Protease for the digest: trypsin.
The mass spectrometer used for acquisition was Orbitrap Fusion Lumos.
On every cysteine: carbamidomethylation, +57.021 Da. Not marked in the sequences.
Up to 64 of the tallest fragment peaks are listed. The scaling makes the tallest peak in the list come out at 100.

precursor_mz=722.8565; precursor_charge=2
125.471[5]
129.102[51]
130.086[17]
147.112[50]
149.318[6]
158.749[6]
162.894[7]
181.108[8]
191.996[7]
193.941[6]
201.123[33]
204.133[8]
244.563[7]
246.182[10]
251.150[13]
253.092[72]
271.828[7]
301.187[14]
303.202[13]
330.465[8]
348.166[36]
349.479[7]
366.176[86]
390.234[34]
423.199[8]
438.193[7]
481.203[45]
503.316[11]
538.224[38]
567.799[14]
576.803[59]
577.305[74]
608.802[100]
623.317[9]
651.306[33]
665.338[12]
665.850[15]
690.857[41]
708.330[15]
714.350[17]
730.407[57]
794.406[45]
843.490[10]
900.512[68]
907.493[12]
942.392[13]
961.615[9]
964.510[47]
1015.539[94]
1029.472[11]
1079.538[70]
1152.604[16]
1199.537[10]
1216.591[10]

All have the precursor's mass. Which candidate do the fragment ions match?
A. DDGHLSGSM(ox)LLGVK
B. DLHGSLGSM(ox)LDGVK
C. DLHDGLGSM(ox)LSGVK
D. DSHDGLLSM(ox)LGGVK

Option: C; peptide: DLHDGLGSM(ox)LSGVK. Matching the b and y ions to the spectrum gives 7 for A, 11 for B, 19 for C and 5 for D.

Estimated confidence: 99%
Ion assignments: {"129.102": "y1-H2O", "130.086": "y1-NH3", "147.112": "y1", "201.123": "a2", "246.182": "y2", "251.150": "int LH", "253.092": "int HD", "303.202": "y3", "348.166": "b3-H2O", "366.176": "b3", "390.234": "y4", "423.199": "int LHDG", "481.203": "b4", "503.316": "y5", "538.224": "b5", "576.803": "y12-CH4SO(2+)", "577.305": "y12-CH4SO(2+) 13C", "608.802": "y12(2+)", "623.317": "a6", "651.306": "b6", "665.338": "y13(2+)", "690.857": "prec-CH4SO(2+)", "708.330": "b7", "714.350": "prec-NH3(2+)", "730.407": "y8-CH4SO", "794.406": "y8", "843.490": "y9-CH4SO", "900.512": "y10-CH4SO", "907.493": "y9", "942.392": "b9", "964.510": "y10", "1015.539": "y11-CH4SO", "1079.538": "y11", "1152.604": "y12-CH4SO", "1199.537": "b12", "1216.591": "y12"}